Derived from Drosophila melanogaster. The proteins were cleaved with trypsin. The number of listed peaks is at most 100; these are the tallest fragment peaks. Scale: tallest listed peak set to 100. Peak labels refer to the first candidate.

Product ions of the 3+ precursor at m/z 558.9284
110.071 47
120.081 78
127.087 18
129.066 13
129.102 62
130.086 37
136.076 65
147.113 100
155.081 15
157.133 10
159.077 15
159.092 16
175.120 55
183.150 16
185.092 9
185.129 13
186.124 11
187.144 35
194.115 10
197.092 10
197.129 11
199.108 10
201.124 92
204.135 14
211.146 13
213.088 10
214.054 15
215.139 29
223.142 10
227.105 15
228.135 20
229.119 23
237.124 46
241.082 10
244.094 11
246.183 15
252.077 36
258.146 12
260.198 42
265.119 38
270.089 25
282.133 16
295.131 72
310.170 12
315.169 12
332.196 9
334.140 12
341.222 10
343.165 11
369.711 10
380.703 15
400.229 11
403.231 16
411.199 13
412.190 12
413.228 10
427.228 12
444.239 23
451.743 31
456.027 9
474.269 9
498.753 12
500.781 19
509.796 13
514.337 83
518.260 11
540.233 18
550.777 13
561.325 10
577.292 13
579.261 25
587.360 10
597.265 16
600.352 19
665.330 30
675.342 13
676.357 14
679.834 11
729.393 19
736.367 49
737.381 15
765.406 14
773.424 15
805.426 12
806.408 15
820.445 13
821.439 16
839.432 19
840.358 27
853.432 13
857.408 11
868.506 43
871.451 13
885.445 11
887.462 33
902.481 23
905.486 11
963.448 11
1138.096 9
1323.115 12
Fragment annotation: {"147.113": "y1 +K", "204.135": "y2 +G", "332.196": "y3 +Q", "403.231": "y4 +A", "518.260": "y5 +D", "665.330": "y6 +F", "736.367": "y7 +A", "597.265": "b6", "840.358": "b8 +QD", "579.261": "b11(2+) +VAF", "129.102": "y1-H2O", "130.086": "y1-NH3", "186.124": "y2-H2O", "315.169": "y3-NH3", "334.140": "internal AFD", "343.165": "internal VQD", "110.071": "immonium H", "120.081": "immonium F"}
Best hit: GHTDSVQDVAFDAQGK
Confidence: almost certain
Theoretical neutral mass: 1673.7645 Da
Mass error: -0.7 ppm
Matched intensity: 26%
Backbone bonds with an ion: 9 of 15
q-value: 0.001
Protein match: Lissencephaly-1 homolog (Lis-1, Q7KNS3)
Residues: 148-163
Stretches of unproven order: G1-V6, Q7-D8